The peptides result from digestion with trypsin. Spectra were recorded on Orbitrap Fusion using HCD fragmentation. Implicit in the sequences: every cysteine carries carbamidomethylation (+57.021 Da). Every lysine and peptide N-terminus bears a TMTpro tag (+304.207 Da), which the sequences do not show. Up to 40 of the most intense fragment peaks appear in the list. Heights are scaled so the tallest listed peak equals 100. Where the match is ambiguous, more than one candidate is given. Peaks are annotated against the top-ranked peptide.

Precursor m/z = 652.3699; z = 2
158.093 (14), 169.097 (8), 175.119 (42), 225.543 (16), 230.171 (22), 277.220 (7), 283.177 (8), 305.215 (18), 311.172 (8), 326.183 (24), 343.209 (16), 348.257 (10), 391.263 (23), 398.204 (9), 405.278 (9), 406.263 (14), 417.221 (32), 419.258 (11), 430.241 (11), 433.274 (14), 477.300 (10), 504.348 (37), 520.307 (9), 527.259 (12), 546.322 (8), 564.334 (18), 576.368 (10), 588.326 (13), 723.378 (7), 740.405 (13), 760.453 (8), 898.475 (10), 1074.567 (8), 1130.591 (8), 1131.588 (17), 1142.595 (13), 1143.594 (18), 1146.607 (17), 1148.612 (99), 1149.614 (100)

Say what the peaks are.
y1 175.12; y3 343.21; y4 430.24; y7 740.41; y9 898.48; b1 406.26; b2 477.30; b3 564.33; b5 760.45; y1-NH3 158.09; y3-NH3 326.18; y5-NH3 527.26; y7-NH3 723.38; b3-H2O 546.32; internal PVN 311.17; internal SPVN 398.20; whole tag 305.22

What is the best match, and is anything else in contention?
TASPVNSPAR [very high]